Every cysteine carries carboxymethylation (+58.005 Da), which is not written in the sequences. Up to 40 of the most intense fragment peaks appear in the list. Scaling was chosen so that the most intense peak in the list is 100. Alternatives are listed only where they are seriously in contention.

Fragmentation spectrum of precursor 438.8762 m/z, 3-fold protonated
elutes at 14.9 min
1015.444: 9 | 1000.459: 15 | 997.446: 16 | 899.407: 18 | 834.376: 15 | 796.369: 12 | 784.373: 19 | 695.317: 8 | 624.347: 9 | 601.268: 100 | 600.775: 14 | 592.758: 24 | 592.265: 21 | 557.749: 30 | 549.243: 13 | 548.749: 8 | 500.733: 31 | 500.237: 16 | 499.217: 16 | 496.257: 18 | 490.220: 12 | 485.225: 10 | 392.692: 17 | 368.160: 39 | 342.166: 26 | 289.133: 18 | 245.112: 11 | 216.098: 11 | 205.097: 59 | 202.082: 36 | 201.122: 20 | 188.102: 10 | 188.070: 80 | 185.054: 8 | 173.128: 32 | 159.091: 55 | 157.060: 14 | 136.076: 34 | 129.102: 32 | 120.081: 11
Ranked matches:
1. LSNTNCKKYW: 99%
Error: -0.5 ppm
Intensity explained: 61%
Cleavages seen: 8 of 9
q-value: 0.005
Protein match: Chymotrypsinogen A (P00766)
Location: 163-172
Precursor neutral mass: 1313.607 Da
Residues whose order the peaks leave open: N5-C6
Fragment matches:
mz,ion
136.08,immonium Y
159.09,immonium W
173.13,a2
188.10,internal-NT-CO
201.12,b2
202.08,internal-SN
205.10,y1
216.10,internal-NT
368.16,y2
496.26,y3
500.73,y7^2
548.75,y8-H2O^2
549.24,y8-NH3^2
557.75,y8^2
592.27,y9-H2O^2
592.76,y9-NH3^2
601.27,y9^2
624.35,y4
899.41,y6
1000.46,y7

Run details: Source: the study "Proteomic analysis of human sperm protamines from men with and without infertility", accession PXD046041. Species of origin: Homo sapiens. The sample: material: sperm; extract: acid-extracted protamines, gel bands of protamine 1 and 2. Protease: chymotrypsin. The instrument used was Orbitrap Fusion Lumos.